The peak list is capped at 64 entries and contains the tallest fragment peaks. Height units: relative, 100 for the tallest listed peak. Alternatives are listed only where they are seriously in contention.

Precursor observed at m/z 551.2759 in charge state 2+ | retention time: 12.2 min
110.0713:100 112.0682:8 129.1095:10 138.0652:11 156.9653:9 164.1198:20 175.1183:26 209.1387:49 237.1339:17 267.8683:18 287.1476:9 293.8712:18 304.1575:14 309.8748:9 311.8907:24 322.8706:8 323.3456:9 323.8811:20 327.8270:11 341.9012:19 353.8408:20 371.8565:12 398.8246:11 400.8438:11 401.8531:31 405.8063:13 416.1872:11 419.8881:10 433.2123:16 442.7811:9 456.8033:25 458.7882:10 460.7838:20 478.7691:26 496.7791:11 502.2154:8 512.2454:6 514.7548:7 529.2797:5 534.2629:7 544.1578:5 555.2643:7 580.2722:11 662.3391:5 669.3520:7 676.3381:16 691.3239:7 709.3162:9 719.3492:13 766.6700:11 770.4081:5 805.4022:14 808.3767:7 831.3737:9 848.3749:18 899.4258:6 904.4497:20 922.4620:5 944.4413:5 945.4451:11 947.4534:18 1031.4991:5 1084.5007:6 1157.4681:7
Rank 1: HVEFREER
Match confidence: confident, 98%
Lower-ranked matches: n/a
PTMs: none
Formula: C47H72N16O15
Theoretical neutral mass: 1100.5363 Da
Explained intensity: 31%
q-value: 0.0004
Neutral mass: 1100.537 Da
Order not fixed by the main ion series: H1-V2, E3-R5
Fragment assignments:
H immonium 110.0713
y1 175.1183
a2 209.1387
b2 237.1339
y2 304.1575
y3 433.2123
b5 669.3520
y5-NH3 719.3492
y6-NH3 848.3749
y7-NH3 947.4534

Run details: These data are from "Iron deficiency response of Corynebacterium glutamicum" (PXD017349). The sample originates from Corynebacterium glutamicum ATCC 13032. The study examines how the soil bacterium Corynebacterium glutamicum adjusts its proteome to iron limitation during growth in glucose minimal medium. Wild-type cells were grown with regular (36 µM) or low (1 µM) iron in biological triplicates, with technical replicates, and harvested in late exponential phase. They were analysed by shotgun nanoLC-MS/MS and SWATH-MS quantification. Sample details: strain: ATCC 13032; genotype: wild type; material: cells; medium: glucose minimal medium; time: late exponential phase; treatment: regular iron; dose: 36 µM iron. The peptides come from proteins digested with trypsin. Instrument used: TripleTOF 6600.